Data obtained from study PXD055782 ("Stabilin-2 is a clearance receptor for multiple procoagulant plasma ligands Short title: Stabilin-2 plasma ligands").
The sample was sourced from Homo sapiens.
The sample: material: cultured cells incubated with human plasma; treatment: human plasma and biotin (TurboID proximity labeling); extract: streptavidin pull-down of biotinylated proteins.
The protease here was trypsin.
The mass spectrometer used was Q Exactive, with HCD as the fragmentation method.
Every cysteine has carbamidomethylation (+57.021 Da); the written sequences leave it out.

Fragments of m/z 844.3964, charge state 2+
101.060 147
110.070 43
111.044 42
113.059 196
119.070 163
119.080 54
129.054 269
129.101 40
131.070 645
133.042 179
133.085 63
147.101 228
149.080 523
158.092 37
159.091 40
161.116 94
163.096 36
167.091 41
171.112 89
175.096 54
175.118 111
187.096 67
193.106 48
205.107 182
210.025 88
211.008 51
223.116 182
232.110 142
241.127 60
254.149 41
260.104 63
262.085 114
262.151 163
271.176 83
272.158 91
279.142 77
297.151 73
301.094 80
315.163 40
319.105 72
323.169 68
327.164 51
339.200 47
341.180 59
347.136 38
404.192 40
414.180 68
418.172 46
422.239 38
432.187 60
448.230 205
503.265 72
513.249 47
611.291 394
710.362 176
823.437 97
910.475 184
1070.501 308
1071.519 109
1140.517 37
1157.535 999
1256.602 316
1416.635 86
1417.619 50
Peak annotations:
175.118 → y1
262.151 → y2
448.230 → y3
611.291 → y4
710.362 → y5
823.437 → y6
910.475 → y7
1070.501 → y8
1157.535 → y9
1256.602 → y10
1416.635 → y11
171.112 → b2
272.158 → b3
432.187 → b4
158.092 → y1-NH3
1140.517 → y9-NH3
254.149 → b3-H2O
414.180 → b4-H2O
513.249 → b5-H2O
404.192 → a4
232.110 → CV-CO internal
260.104 → CV internal
262.085 → TC internal
301.094 → GTC-H2O internal
319.105 → GTC internal
347.136 → CVS internal
418.172 → GTCV internal
133.042 → Imm-C(cam)
159.091 → Imm-W
Peptide matches:
1) LGTCVSCSLVYWSR: almost certain
Elemental formula: C73H114N20O22S2
Theoretical neutral mass: 1686.7858 Da
Precursor mass error: -4.5 ppm
Share of listed intensity explained: 51%
Cleavages seen: 12 of 13
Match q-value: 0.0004
Protein: Stabilin-2 (STAB2, Q8WWQ8)
Location: 674-687
Measured neutral mass: 1686.778 Da
Order not shown by the fragments: L1-G2